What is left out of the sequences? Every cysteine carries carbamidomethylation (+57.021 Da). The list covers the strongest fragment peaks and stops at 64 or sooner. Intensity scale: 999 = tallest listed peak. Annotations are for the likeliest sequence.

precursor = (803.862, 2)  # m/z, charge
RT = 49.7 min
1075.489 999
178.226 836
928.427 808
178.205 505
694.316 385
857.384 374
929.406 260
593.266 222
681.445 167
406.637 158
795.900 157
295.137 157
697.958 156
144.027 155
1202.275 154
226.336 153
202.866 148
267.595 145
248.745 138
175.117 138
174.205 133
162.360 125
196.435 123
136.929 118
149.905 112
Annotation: {"y(1) +R": 175.12, "y(5)": 593.27, "y(6) +T": 694.32, "y(7) +Y": 857.38, "y(8) +A": 928.43, "y(9) +F": 1075.49}
Best match: SDSK(+114.04)FAYTGTEMR
Estimated confidence: confident, 99%
Modifications: a diglycine remnant of ubiquitin on K4
Explained intensity: 43%
Protein match: Lys-63-specific deubiquitinase BRCC36 (BRCC3, P46736)
Organism: Homo sapiens
Stretches of unproven order: S1-K4, G9-M12

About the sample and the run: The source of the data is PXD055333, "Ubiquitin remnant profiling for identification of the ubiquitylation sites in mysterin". Sample organism: Homo sapiens. The sample: strain: HEK293T; material: cells; genotype: mysterin RING finger and RZ finger mutant (H4014N/H4509A) overexpression; extract: K-ε-GG ubiquitin remnant peptide enrichment. Proteolysis was carried out with trypsin. Note that the data were acquired on Orbitrap Fusion Lumos with HCD fragmentation.